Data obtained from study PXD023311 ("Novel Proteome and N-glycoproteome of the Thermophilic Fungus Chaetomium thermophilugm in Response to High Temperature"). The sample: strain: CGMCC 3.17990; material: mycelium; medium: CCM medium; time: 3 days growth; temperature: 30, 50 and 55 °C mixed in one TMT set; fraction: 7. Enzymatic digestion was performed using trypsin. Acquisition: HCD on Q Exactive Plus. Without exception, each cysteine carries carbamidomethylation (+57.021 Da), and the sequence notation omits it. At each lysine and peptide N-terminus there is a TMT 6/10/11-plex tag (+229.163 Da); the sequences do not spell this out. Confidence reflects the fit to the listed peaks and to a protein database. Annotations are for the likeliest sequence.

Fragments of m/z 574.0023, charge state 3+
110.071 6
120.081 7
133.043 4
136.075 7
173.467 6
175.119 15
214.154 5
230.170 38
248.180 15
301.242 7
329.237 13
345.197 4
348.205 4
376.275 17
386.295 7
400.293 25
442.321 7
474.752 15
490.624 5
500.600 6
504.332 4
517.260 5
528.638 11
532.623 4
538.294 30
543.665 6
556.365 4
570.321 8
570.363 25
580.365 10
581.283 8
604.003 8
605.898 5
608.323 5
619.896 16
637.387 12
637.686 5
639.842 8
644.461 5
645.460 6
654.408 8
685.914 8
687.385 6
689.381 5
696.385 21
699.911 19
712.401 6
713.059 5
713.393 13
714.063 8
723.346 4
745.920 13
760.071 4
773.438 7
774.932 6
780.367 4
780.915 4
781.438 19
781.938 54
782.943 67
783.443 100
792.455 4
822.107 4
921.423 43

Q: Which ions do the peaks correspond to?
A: {"immonium F": 120.08, "immonium C(cam)": 133.04, "y1": 175.12, "cleaved tag": 230.17, "a1": 301.24, "b1": 329.24, "b3²⁺": 400.29, "b2": 442.32, "b7²⁺": 570.36, "y4": 581.28, "b8²⁺": 619.90, "y9²⁺": 639.84, "y10-H2O²⁺": 687.39, "y10²⁺": 696.39, "b9²⁺": 699.91, "b10²⁺": 773.44, "y8": 921.42}

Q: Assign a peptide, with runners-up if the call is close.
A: VLKPGGEVCFR
Conf.: 99%